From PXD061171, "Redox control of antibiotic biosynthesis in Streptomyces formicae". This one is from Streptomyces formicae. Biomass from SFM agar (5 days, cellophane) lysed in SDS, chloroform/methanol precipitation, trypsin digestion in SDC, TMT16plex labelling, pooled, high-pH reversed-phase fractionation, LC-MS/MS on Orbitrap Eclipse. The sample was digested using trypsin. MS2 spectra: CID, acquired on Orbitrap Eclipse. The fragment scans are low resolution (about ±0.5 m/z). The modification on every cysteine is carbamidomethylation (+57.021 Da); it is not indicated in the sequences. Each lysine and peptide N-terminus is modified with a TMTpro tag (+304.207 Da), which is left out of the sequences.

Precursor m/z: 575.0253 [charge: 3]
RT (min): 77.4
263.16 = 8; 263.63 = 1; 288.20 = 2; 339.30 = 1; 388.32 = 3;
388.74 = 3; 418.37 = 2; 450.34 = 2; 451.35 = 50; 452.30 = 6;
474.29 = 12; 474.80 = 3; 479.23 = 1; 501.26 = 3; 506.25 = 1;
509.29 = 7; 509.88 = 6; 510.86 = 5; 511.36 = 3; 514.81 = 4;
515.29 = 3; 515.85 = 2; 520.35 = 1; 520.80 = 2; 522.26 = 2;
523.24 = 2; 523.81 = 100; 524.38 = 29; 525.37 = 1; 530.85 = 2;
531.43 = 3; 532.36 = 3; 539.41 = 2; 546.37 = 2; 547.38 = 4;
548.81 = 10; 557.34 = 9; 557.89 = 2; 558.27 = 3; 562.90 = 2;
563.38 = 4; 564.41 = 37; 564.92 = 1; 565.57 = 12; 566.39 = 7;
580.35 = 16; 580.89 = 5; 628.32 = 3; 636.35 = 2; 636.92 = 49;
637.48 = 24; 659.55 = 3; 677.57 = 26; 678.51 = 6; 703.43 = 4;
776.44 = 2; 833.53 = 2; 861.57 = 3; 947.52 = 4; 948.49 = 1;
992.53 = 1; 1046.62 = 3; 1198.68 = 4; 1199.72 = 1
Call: LTEGAGNVLLK
Est. probability: 98%
Runners-up: n/a
Mods: only the fixed ones | Molecular formula: C65[13C]14H137N15[15N]4O22 | Calculated monoisotopic mass: 1722.0537 Da | Explained intensity: 63% | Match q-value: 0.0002 | Neutral mass: 1722.054 Da | Residues whose order the peaks leave open: L1-G4, G6-N7
Identified fragments: 451.35 y1+, 564.41 y2+, 677.57 y3+, 509.88 y7++, 776.44 b5+, 947.52 b7+, 1046.62 b8+, 523.81 b8++, 580.35 b9++, 636.92 b10++, 546.37 y2-H2O+, 547.38 y2-NH3+, 659.55 y3-H2O+, 514.81 b8-H2O++, 474.29 y6++ or b7++, 452.30 y1+ M+1, 678.51 y3+ M+1, 948.49 b7+ M+1